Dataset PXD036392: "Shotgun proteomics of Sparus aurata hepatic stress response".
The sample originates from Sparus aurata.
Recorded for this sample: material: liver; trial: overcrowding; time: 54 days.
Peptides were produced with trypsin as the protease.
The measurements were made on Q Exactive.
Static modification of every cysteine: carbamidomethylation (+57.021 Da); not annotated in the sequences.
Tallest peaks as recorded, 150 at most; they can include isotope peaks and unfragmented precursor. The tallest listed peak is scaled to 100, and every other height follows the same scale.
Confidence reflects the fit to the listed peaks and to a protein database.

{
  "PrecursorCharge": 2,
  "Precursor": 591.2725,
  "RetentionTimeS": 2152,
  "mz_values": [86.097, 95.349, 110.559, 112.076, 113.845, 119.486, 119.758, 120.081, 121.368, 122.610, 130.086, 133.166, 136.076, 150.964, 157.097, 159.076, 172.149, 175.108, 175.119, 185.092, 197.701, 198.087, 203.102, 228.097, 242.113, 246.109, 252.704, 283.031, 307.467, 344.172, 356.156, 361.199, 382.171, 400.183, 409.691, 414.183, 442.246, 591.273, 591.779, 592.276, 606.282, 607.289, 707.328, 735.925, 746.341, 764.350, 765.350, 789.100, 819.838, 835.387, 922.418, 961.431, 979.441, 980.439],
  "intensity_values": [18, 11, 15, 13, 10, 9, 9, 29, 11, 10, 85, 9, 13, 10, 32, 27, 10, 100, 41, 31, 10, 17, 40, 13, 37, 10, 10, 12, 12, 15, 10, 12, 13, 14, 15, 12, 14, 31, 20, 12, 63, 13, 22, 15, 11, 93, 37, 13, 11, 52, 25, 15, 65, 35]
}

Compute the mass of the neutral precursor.
That works out to 1180.530 Da: (m/z − 1.00728) × 2.

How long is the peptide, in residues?
12 residues long.

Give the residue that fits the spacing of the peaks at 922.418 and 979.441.
gap=57.023; residue=glycine (G); residue mass=57.021

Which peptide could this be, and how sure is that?
* TTGSAGTGGMWR - 99%

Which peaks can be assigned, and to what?
159.076 internal-TG
175.108 a2
175.119 y1
185.092 b2-H2O
203.102 b2
228.097 internal-TGS-H2O
242.113 b3-H2O
246.109 internal-TGS
344.172 y2-NH3
361.199 y2
400.183 b5-H2O
591.273 precursor^2
591.779 precursor^2+i
592.276 precursor^2+2i
606.282 y5
607.289 y5+i
707.328 y6
746.341 y7-H2O
764.350 y7
765.350 y7+i
835.387 y8
922.418 y9
961.431 y10-H2O
979.441 y10
980.439 y10+i

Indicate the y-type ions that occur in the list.
y1, y2, y5, y6, y7, y8, y9 and y10.